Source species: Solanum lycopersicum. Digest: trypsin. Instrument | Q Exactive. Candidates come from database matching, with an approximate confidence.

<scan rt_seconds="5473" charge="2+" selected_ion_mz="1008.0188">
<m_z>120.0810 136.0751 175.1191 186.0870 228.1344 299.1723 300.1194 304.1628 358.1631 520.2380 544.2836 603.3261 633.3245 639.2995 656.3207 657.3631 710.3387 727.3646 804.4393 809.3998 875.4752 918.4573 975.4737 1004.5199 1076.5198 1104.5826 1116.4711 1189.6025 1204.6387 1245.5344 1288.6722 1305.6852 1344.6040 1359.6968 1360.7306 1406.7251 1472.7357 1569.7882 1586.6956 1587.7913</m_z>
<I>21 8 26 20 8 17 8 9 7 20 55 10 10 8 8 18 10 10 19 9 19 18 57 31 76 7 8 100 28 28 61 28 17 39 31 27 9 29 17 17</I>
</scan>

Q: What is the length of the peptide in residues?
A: A total of 19 residues.

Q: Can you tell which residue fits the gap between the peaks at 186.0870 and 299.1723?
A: Between the peaks lies a gap of 113.0853, matching leucine or isoleucine (L/I), for which the residue mass is 113.0841.

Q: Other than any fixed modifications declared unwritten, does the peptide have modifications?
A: None to report.

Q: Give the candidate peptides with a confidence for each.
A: ANLEDLAVLTGGEVISEER
Chance of being right: 99%
Close rivals: none in contention

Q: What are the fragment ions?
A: 175.1191 -> y1 | 304.1628 -> y2 | 520.2380 -> y4 | 633.3245 -> y5 | 918.4573 -> y8 | 975.4737 -> y9 | 1076.5198 -> y10 | 1189.6025 -> y11 | 1288.6722 -> y12 | 1359.6968 -> y13 | 1587.7913 -> y15 | 186.0870 -> b2 | 299.1723 -> b3 | 656.3207 -> b6 | 727.3646 -> b7 | 1569.7882 -> y15-H2O | 639.2995 -> b6-NH3 | 710.3387 -> b7-NH3 | 809.3998 -> b8-NH3 | 228.1344 -> internal NL | 358.1631 -> internal LED

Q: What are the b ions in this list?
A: b2, b3, b6 and b7.

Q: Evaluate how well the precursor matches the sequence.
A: m/z (calc) = 1008.0182; error = +0.6 ppm.